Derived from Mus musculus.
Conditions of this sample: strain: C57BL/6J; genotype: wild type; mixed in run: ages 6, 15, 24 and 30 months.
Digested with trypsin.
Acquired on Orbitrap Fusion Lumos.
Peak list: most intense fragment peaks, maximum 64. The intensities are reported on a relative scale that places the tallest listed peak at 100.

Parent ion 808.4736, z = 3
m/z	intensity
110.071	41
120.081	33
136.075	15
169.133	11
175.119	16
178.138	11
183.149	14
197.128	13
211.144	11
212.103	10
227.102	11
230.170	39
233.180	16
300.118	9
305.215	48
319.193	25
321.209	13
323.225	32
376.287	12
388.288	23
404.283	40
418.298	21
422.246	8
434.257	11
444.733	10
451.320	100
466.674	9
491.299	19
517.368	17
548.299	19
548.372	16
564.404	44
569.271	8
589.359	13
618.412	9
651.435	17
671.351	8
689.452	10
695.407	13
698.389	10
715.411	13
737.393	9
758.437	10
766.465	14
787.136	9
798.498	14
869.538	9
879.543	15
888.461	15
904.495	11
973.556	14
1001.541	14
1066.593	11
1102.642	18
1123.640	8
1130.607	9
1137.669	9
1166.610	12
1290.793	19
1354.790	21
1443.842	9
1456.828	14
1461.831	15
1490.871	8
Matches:
1. (+304.21)-EK(+304.21)DM(+15.99)LLAEAFSLK(+304.21) (confidence 99%)
Mods: a TMTpro tag on the N-terminus, a TMTpro tag on K2, oxidation on M4 and a TMTpro tag on K13
Theoretical neutral mass: 2422.3963 Da
Bonds covered: 8 of 12
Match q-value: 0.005
From protein: Unconventional myosin-XVIIIa (Myo18a, Q9JMH9)
Residues: 1483-1495
Taxon: Mus musculus
Peaks accounted for:
110.071	41	none
120.081	33	immonium F
136.075	15	none
169.133	11	none
175.119	16	none
178.138	11	none
183.149	14	none
197.128	13	none
211.144	11	none
212.103	10	none
227.102	11	none
230.170	39	none
233.180	16	none
300.118	9	none
305.215	48	intact tag
319.193	25	none
321.209	13	none
323.225	32	none
376.287	12	none
388.288	23	none
404.283	40	none
418.298	21	none
422.246	8	none
434.257	11	b1
444.733	10	none
451.320	100	y1
466.674	9	none
491.299	19	b3²⁺
517.368	17	none
548.299	19	none
548.372	16	none
564.404	44	y2
569.271	8	none
589.359	13	none
618.412	9	none
651.435	17	y3
671.351	8	none
689.452	10	none
695.407	13	none
698.389	10	none
715.411	13	none
737.393	9	none
758.437	10	none
766.465	14	none
787.136	9	precursor-CH4SO³⁺
798.498	14	y4
869.538	9	y5
879.543	15	none
888.461	15	none
904.495	11	none
973.556	14	none
1001.541	14	none
1066.593	11	none
1102.642	18	none
1123.640	8	none
1130.607	9	none
1137.669	9	none
1166.610	12	none
1290.793	19	b6-CH4SO
1354.790	21	b6
1443.842	9	none
1456.828	14	none
1461.831	15	none
1490.871	8	b8-CH4SO